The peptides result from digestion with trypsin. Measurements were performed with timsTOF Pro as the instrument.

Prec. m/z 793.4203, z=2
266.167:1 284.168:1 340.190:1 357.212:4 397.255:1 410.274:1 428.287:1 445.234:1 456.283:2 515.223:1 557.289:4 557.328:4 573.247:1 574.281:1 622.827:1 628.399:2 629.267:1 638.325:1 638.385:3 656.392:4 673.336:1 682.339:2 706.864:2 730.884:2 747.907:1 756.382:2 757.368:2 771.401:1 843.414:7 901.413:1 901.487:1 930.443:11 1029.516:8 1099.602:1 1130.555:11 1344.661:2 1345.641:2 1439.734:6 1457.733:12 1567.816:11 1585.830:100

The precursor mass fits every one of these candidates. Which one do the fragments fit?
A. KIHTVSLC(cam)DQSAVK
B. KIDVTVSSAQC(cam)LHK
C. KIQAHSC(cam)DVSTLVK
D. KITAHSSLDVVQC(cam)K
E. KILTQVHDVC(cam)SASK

B; KIDVTVSSAQC(cam)LHK. b and y ions that find a matching peak: 3 for A, 16 for B, 3 for C, 3 for D and 3 for E.

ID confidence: 99%
Interpreted peaks:
m/z 284.168: y2
m/z 340.190: b3-NH3
m/z 357.212: b3
m/z 397.255: y3
m/z 428.287: a4
m/z 456.283: b4
m/z 557.289: y4
m/z 557.328: b5
m/z 628.399: a6
m/z 638.385: b6-H2O
m/z 656.392: b6
m/z 756.382: y6
m/z 843.414: y7
m/z 901.487: b9
m/z 930.443: y8
m/z 1029.516: y9
m/z 1130.555: y10
m/z 1344.661: y12
m/z 1439.734: b13
m/z 1457.733: y13
m/z 1585.830: p